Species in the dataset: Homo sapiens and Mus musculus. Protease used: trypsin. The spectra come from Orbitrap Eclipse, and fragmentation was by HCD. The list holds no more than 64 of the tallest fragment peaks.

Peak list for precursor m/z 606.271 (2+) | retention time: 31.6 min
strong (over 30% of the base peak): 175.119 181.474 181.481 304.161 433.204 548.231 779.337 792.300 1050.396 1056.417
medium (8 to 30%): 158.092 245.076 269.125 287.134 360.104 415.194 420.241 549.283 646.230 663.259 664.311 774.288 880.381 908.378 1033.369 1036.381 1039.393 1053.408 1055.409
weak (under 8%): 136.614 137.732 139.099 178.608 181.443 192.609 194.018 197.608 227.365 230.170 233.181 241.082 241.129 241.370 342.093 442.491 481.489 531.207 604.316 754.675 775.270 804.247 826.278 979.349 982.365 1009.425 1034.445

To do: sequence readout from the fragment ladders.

For the precursor at m/z 606.271 in charge state 2+, the neutral mass is 1210.527 Da.

The y series is read from the C-terminus and starts from water plus a proton (19.018):
y1 175.119: +156.101 = R
y2 304.161: +129.042 = E
y3 433.204: +129.043 = E
y4 548.231: +115.027 = D
y5 663.259: +115.028 = D
y6 792.300: +129.041 = E
The last y ion falls 419.23 short of MH+, which corresponds to D with the terminal +304.21

The b series is read from the N-terminus and starts from a proton (1.007):
b1 420.241: +419.234 = D with the terminal +304.21
b2 549.283: +129.042 = E
b3 664.311: +115.028 = D
b4 779.337: +115.026 = D
b5 908.378: +129.041 = E
MH+ minus water minus the last b ion: 285.15 = a gap consistent with E + R, or V + W

Matched peptide: (+304.21)-DEDDEER. Calculated mass: 1210.527 Da.

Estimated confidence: firm, 99%
Fragment assignments: 158.092: y1-NH3; 175.119: y1; 245.076: internal-ED; 287.134: y2-NH3; 304.161: y2; 342.093: internal-EDD-H2O; 360.104: internal-EDD; 415.194: y3-H2O; 420.241: b1; 433.204: y3; 531.207: y4-NH3; 548.231: y4; 549.283: b2; 646.230: y5-NH3; 663.259: y5; 664.311: b3; 774.288: y6-H2O; 775.270: y6-NH3; 779.337: b4; 792.300: y6; 880.381: a5; 908.378: b5